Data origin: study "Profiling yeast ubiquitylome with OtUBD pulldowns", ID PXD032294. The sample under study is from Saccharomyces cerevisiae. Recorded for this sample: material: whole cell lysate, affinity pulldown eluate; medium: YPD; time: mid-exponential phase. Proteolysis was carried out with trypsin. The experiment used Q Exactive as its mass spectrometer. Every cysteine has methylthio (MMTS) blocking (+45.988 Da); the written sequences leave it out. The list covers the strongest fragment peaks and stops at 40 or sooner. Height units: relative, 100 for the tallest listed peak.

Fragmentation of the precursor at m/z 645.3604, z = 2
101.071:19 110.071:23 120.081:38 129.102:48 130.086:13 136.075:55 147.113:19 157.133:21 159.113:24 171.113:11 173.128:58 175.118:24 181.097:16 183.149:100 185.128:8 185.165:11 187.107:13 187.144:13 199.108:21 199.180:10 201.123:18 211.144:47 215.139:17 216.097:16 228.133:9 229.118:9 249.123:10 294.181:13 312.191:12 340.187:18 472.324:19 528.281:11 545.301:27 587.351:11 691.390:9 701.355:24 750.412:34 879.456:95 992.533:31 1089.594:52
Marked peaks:
136.075 Y immonium
173.128 a2
175.118 y1
183.149 internal-PI-28
201.123 b2
211.144 internal-PI
294.181 y5^2
340.187 internal-PIE
472.324 y4
545.301 y9^2
587.351 y5
750.412 y6
879.456 y7
992.533 y8
1089.594 y9
Likeliest peptide: TVPIEYDVVVR
ID confidence: very strong, 99%
Runners-up: n/a
Modified residues: none
Theoretical neutral mass: 1288.7027 Da
Matched intensity: 59%
Bond coverage: 7 of 10
Protein's organism: Saccharomyces cerevisiae
Observed mass: 1288.706 Da
Order taken from the database: T1-V2